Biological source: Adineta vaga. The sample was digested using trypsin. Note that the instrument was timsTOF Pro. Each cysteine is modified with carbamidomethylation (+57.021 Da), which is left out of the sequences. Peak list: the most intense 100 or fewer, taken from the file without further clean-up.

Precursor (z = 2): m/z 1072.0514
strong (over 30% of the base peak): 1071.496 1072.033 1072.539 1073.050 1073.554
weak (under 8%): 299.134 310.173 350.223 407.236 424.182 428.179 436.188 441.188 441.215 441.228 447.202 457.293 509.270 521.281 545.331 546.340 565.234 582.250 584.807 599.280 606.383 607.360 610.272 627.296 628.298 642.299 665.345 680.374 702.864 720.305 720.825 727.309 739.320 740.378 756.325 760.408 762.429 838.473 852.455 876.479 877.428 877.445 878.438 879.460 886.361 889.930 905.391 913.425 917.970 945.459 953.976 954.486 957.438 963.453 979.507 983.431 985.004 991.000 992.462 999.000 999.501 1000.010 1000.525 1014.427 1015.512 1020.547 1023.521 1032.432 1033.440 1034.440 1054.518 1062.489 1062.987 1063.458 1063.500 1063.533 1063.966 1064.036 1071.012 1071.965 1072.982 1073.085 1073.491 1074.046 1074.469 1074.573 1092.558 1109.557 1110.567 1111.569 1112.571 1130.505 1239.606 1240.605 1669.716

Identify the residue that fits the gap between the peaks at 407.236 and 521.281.
Here the gap is 114.045, a match for asparagine (N) with its residue mass of 114.043.

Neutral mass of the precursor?
The m/z less the proton mass (1.00728), all multiplied by 2, is 2142.088 Da.

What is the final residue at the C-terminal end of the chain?
Lysine (K)

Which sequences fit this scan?
VHIGNVQNQYIHIWMYK
Conf.: very high, 99%

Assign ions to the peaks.
627.296 (y4), 877.445 (y6), 1063.533 (p-17^2), 999.501 (b16^2 13C), 310.173 (y2), 1064.036 (p-17^2 13C), 350.223 (b3), 999.000 (b16^2), 521.281 (b5), 610.272 (y4-17), 441.215 (y3), 1000.010 (b16^2 13C2), 407.236 (b4), 628.298 (y4 13C), 953.976 (y15^2), 740.378 (y5), 945.459 (y15-17^2), 424.182 (y3-17)

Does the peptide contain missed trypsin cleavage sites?
None.